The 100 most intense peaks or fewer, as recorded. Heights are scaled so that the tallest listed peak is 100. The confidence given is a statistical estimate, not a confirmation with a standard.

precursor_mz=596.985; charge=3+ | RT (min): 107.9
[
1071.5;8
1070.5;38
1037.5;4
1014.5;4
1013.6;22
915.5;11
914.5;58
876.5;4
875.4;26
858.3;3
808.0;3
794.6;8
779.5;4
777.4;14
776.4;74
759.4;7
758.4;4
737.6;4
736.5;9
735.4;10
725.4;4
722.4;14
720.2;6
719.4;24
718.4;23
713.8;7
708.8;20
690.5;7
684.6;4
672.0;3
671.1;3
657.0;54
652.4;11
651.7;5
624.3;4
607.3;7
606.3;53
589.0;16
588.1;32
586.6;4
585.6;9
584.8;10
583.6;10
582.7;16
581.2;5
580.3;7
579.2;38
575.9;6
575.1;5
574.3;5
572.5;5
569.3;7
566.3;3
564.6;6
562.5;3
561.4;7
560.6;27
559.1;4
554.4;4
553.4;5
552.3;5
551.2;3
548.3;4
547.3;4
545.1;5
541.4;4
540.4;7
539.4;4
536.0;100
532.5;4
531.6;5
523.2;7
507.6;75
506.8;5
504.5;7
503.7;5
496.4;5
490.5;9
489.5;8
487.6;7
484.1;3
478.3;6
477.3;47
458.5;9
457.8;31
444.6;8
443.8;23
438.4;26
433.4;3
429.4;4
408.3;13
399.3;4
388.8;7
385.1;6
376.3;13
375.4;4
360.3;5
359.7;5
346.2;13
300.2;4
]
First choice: [TMT6plex]-FIC[Nethylmaleimide]PVVGLEMNGR
Match confidence: almost certain
Close rivals: nothing close
Modified residues: a TMT 6/10/11-plex tag on the N-terminus and N-ethylmaleimide on C3
Chemical formula: C77[13C]4H130N19[15N]O21S2
Calculated mass: 1787.9265 Da
Bond coverage: 8 of 12
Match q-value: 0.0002
Precursor neutral mass: 1787.933 Da
Stretches of unproven order: F1-C3, N11-R13
Explained peaks:
ion	m/z
y3 +NGR	346.2
y4 +M	477.3
y5 +E	606.3
y6 +L	719.4
y7 +G	776.4
y8 +V	875.4
y8 2+	438.4
b3 +[TMT6plex]-FIC[Nethylmaleimide]	718.4
b4 2+ +P	408.3
b5 +V	914.5
b5 2+	457.8
b6 +V	1013.6
b6 2+	507.6
b7 +G	1070.5
b7 2+	536.0
b9 2+ +LE	657.0
b10 2+ +M	722.4
y4 isotope	478.3
y5 isotope	607.3
y6 isotope	720.2
y7 isotope	777.4
y8 isotope	876.5
b5 isotope	915.5
b6 isotope	1014.5

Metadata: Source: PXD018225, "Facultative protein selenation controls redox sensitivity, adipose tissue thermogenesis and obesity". Material from Mus musculus was analysed. The digest was prepared with trypsin. MS instrument: LTQ Orbitrap Velos | fragmentation: CID. Fragment tolerance: 0.5 m/z.